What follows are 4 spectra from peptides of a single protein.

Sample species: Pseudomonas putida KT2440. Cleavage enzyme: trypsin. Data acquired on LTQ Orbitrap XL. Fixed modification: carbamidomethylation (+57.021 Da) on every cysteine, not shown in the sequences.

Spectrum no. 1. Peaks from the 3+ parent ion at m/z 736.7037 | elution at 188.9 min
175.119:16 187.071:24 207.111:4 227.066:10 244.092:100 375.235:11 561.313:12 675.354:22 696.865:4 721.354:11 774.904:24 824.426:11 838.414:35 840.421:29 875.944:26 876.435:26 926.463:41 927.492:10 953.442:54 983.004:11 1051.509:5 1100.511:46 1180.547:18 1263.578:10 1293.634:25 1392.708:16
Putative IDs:
  DQLTAMGVVLEDSKGTTTWR (high, 99%)
Matched peaks: 175.119: y1; 227.066: b2-17; 244.092: b2; 696.865: y12^2; 721.354: y6; 774.904: y14^2; 840.421: y15^2; 875.944: y16^2; 926.463: y17^2; 983.004: y18^2; 1051.509: y9; 1180.547: y10; 1293.634: y11; 1392.708: y12

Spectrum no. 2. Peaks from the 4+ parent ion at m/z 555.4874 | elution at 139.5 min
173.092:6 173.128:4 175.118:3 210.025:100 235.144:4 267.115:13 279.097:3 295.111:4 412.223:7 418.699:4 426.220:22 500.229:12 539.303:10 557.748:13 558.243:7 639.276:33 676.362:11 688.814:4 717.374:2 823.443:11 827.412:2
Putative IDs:
  MYVCGMTVYDYCHLGHGR (high, 99%)
Matched peaks: 175.118: y1; 267.115: a2; 279.097: internal-YD; 295.111: b2; 418.699: y7^2; 426.220: y4; 500.229: y8^2; 539.303: y5; 557.748: y9^2; 639.276: y10^2; 676.362: y6; 688.814: y11^2

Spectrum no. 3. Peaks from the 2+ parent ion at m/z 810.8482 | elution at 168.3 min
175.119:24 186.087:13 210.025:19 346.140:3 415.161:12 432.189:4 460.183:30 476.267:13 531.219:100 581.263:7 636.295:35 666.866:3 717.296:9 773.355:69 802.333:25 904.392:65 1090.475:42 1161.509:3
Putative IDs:
  [-17.0265]-QYANAWMHCGMIR (high, 99%)
Matched peaks: 175.119: y1; 186.087: internal-AN; 346.140: b3; 432.189: a4; 460.183: b4; 476.267: y4; 531.219: b5; 581.263: y9^2; 636.295: y5; 717.296: b6; 773.355: y6; 802.333: p-17^2; 904.392: y7; 1090.475: y8; 1161.509: y9

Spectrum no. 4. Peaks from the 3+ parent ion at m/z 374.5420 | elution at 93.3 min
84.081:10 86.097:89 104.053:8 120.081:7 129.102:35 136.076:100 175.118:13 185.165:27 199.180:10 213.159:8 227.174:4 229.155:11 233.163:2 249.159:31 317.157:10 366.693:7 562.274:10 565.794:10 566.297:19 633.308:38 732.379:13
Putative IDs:
  YLLVASHYR (high, 99%)
Matched peaks: 86.097: immonium L/I; 136.076: immonium Y; 175.118: y1; 185.165: internal-LV-28; 199.180: internal-LL-28; 213.159: internal-LV; 227.174: internal-LL; 249.159: a2; 317.157: y5^2; 366.693: y6^2; 562.274: y4; 633.308: y5; 732.379: y6

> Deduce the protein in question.
Cysteine--tRNA ligase (cysS, Q88IU4).

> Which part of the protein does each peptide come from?
MYVCGMTVYDYCHLGHGR (25-42), QYANAWMHCGMIR (249-261), YLLVASHYR (291-299), DQLTAMGVVLEDSKGTTTWR (438-457).

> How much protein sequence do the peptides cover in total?
Sequence coverage is 13% (60 of 460 residues).